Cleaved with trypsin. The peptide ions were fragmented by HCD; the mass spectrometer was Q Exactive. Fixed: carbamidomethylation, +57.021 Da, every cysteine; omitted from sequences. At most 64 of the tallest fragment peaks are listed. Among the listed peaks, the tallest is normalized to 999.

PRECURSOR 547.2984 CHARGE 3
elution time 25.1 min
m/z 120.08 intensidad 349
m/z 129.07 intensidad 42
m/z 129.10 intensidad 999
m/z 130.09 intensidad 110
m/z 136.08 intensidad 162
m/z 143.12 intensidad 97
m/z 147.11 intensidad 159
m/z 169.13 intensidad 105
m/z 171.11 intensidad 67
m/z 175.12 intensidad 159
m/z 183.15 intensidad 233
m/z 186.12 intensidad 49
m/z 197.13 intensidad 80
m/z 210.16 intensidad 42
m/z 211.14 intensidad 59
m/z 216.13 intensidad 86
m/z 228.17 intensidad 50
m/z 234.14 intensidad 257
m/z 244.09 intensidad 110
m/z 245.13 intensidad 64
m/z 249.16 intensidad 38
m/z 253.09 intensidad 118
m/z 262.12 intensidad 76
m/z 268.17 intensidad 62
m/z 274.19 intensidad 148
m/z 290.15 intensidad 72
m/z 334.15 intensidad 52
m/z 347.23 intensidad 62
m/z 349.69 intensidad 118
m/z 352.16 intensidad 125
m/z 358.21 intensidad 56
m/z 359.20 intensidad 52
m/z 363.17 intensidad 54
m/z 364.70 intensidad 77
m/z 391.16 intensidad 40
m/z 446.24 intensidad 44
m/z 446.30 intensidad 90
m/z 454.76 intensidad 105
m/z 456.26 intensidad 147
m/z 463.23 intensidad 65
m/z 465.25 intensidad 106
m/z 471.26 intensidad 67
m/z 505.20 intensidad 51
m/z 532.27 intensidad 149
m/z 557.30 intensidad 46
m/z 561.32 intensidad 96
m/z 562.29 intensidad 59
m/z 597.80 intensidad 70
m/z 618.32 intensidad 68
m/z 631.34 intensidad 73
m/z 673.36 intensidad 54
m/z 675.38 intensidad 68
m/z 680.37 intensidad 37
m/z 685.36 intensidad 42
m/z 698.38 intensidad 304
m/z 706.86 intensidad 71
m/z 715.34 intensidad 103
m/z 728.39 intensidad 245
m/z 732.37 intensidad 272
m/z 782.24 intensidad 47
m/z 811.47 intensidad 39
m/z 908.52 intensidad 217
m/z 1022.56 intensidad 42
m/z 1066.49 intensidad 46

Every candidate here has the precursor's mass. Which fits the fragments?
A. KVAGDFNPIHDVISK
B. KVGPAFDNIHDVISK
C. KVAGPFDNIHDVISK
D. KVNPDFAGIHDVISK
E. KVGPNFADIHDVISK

Pick A, KVAGDFNPIHDVISK. b and y ions matched in the spectrum: 17 for A, 11 for B, 11 for C, 11 for D and 11 for E.

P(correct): 99%
Marked peaks: 129.10 -> y1-H2O; 120.08 -> imm. F; 698.38 -> y6; 732.37 -> b7; 234.14 -> y2; 908.52 -> y8; 147.11 -> y1; 352.16 -> internal HDV; 349.69 -> y6^2; 244.09 -> internal AGD; 130.09 -> y1-NH3; 465.25 -> internal IHDV; 454.76 -> y8^2; 715.34 -> b7-NH3; 561.32 -> y5; 446.30 -> y4; 216.13 -> y2-H2O; 706.86 -> y13^2; 597.80 -> b11^2; 675.38 -> internal PIHDVI; 618.32 -> b6; 471.26 -> b5; 463.23 -> internal PIHD; 347.23 -> y3; 211.14 -> b2-NH3; 562.29 -> internal PIHDV; 228.17 -> b2; 1022.56 -> y9; 210.16 -> b2-H2O; 391.16 -> internal AGDF; 811.47 -> y7; 680.37 -> y6-H2O